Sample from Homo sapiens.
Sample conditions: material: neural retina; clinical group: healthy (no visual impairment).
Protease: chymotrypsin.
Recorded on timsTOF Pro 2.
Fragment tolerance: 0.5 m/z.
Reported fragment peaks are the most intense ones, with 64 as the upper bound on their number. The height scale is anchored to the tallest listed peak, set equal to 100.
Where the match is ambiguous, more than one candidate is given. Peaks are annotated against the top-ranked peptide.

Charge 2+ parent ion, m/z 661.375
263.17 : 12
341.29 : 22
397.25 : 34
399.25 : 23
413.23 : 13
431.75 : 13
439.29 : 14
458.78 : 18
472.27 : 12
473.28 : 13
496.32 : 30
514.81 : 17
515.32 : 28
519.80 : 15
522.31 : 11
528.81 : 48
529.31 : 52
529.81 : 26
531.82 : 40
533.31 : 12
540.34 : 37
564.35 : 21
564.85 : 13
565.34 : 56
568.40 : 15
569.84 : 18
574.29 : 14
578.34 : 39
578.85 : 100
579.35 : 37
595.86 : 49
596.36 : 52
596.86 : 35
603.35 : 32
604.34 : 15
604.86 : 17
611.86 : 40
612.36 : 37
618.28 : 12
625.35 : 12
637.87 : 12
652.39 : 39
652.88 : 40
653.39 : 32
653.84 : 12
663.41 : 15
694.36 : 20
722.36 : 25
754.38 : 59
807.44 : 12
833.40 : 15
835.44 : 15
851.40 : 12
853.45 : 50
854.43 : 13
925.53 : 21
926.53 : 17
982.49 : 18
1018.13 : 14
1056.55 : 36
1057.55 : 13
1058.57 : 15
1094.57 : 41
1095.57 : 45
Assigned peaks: b3 (341.29), y3 (397.25), y4 (496.32), b9++ (531.82), b5 (568.40), b10++ (595.86), y10++ (611.86), y5 (625.35), prec-H2O++ (652.39), y6 (754.38), y7-H2O (835.44), y7 (853.45), y7 isotope (854.43), b8 (925.53), y9 (1094.57)
Candidate peptides:
  VKLQVEEVHQL, probability 99%
Modified residues: none; Monoisotopic mass: 1320.7402 Da; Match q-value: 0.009; Protein: Diablo IAP-binding mitochondrial protein (DIABLO, Q9NR28); Location: 190-200; Observed mass: 1320.735 Da; Stretches of unproven order: none